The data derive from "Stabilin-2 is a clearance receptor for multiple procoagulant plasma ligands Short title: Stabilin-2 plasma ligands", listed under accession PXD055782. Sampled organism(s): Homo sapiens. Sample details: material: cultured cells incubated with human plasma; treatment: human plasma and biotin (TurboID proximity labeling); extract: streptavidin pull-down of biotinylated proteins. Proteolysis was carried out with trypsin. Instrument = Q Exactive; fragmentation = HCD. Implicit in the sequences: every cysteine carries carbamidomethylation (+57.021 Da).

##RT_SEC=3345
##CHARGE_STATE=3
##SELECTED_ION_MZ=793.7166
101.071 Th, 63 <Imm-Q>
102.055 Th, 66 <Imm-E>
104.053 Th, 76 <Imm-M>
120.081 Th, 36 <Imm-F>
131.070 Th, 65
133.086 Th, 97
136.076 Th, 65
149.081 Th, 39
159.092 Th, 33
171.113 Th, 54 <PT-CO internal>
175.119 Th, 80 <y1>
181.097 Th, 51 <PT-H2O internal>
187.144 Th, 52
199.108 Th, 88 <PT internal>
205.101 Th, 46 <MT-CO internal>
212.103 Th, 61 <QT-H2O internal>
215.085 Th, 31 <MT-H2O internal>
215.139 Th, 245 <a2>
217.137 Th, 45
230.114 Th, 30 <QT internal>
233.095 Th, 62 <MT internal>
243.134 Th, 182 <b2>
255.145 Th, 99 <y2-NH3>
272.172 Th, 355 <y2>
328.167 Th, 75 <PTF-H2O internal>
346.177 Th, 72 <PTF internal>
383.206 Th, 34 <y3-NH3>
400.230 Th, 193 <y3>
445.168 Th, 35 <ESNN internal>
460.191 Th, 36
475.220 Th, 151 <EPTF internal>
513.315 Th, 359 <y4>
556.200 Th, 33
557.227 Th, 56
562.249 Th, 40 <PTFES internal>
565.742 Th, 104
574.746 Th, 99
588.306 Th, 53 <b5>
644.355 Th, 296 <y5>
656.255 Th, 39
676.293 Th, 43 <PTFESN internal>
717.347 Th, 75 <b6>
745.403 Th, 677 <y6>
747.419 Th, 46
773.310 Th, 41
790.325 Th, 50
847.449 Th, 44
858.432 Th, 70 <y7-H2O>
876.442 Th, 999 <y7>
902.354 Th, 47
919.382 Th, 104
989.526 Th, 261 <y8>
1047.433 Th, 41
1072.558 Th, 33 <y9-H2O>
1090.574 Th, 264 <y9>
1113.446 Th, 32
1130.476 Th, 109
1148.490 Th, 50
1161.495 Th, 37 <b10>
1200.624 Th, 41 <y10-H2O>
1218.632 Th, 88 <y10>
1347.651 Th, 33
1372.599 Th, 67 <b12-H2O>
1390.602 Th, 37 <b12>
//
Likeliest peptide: LEPTFESNNEQTIMTMLQPR [99%]
Mods: none | Molecular formula: C101H163N27O35S2 | Calculated monoisotopic mass: 2378.1246 Da | Precursor mass error: +1.4 ppm | Cleavages seen: 13 of 19 | Source protein: Stabilin-2 (STAB2, Q8WWQ8) | Location: 508-527 | Protein's organism: Homo sapiens